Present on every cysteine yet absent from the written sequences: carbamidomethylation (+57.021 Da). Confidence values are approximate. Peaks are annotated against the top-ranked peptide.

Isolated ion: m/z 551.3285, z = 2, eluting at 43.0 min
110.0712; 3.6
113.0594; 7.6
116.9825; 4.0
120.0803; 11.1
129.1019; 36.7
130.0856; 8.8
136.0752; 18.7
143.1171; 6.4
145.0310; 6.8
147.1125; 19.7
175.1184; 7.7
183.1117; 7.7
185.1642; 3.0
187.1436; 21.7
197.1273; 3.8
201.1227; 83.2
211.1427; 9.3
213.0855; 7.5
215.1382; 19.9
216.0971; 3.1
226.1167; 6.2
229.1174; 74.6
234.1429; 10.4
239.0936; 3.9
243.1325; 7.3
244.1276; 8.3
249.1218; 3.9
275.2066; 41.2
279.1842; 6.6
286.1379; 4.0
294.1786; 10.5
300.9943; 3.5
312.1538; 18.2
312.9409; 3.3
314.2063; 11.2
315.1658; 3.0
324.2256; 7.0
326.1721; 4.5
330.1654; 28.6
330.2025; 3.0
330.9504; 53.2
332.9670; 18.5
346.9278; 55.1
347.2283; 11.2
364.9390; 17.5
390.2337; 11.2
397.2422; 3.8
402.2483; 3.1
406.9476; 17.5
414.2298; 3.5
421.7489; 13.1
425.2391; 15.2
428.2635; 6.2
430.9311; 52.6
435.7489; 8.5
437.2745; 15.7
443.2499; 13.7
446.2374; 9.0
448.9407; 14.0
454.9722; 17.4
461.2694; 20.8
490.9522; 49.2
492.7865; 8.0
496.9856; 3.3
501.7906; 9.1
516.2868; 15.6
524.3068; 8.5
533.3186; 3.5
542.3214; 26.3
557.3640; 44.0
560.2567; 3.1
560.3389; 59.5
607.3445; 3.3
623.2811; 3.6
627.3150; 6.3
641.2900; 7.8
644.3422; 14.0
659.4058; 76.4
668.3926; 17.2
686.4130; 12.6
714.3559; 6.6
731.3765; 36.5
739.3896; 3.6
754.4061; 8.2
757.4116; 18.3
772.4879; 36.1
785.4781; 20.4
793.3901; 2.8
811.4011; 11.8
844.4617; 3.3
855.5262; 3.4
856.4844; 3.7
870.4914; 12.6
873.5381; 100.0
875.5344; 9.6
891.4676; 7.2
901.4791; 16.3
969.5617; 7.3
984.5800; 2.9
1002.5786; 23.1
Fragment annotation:
y(1)-H2O 129.1019
y(1)-NH3 130.0856
y(1) 147.1125
int TL-CO 187.1436
int TL-H2O 197.1273
a(2) 201.1227
int TL 215.1382
b(2) 229.1174
int DK 244.1276
y(2) 275.2066
int VAD 286.1379
b(3)-H2O 312.1538
int TLV 314.2063
int ADK 315.1658
b(3) 330.1654
y(3) 390.2337
b(4)-H2O 425.2391
y(8)-H2O++ 428.2635
y(8)++ 437.2745
b(4) 443.2499
y(4) 461.2694
y(9)-H2O++ 492.7865
y(9)++ 501.7906
b(5)-H2O 524.3068
b(5) 542.3214
y(5) 560.3389
y(6) 659.4058
y(7) 772.4879
y(8)-H2O 855.5262
y(8) 873.5381
y(9) 1002.5786
ID: VETLVVADKK
Probability: 99%
Modifications: none; Molecular formula: C49H88N12O16; Theoretical neutral mass: 1100.6441 Da; Intensity explained: 50%; Backbone bonds with an ion: 9 of 9; Protein match: A disintegrin and metalloproteinase with thrombospondin motifs 18 (ADAMTS18, Q8TE60); Position in protein: 295-304

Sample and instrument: Sample organism: Homo sapiens. MS2 fragmentation method: HCD.